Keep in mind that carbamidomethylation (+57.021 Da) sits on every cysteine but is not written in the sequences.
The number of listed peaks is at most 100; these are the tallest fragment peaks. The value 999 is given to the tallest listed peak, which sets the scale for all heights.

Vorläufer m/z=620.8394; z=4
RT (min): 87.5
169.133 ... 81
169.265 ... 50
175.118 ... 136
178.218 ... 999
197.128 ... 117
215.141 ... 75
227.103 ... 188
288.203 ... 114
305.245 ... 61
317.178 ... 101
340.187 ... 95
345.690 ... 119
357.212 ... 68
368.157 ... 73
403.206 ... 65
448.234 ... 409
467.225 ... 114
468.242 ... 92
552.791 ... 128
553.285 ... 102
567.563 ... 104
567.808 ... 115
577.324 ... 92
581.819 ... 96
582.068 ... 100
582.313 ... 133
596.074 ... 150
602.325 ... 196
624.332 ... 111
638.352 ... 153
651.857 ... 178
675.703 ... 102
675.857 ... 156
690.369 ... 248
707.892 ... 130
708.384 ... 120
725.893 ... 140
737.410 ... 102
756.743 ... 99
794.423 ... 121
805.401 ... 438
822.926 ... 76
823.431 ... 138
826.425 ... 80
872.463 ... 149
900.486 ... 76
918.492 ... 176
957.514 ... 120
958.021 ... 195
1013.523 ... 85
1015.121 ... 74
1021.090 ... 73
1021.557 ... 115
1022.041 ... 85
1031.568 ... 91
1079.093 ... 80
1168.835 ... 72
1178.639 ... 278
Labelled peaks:
| m/z | ion |
|---|---|
| 175.118 | y1 +R |
| 288.203 | y2 +L |
| 448.234 | y3 +C |
| 690.369 | y4 +K(gg) |
| 345.690 | y4++ |
| 805.401 | y5 +D |
| 403.206 | y5++ |
| 918.492 | y6 +L |
| 1031.568 | y7 +L |
| 1178.639 | y8 +F |
| 707.892 | y10++ +HV |
| 822.926 | y12++ +TE |
| 872.463 | y13++ +V |
| 957.514 | y15++ +GL |
| 1021.557 | y16++ +Q |
| 794.423 | y19+++ +PEL |
| 596.074 | y19++++ |
| 197.128 | b2 +VP |
| 624.332 | b6 |
| 737.410 | b7 +L |
| 602.325 | b11++ |
| 651.857 | b12++ +V |
| 900.486 | y6-H2O |
| 169.133 | a2 |
| 227.103 | internal PE |
| 340.187 | internal PEL |
| 368.157 | internal TEH |
| 467.225 | internal VTEH |
| 468.242 | internal PELQ |
| 638.352 | internal PELQGL |
| 823.431 | y12++ M+1 |
| 958.021 | y15++ M+1 |
Peptide matches:
1) VPELQGLVTEHVFLLDK(gg)CLR | 0.99
Mods: a diglycine remnant of ubiquitin on K17; Chemical formula: C111H182N30O32S; Calculated mass: 2479.3257 Da; Explained intensity: 59%; Backbone bonds with an ion: 17 of 19; Source protein: E3 ubiquitin-protein ligase RNF213 (RNF213, Q63HN8); Organism: Homo sapiens; Residues the ladder does not order: E3-L4, T9-E10

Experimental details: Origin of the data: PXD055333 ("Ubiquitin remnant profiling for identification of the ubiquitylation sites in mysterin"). Sample: Homo sapiens. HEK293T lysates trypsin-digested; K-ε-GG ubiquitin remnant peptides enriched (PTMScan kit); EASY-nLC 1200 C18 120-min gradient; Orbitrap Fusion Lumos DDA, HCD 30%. Sample details: strain: HEK293T; material: cells; genotype: mysterin RING finger and RZ finger mutant (H4014N/H4509A) overexpression; extract: K-ε-GG ubiquitin remnant peptide enrichment. Protease: trypsin. For these measurements the instrument was Orbitrap Fusion Lumos and fragmentation was done by HCD.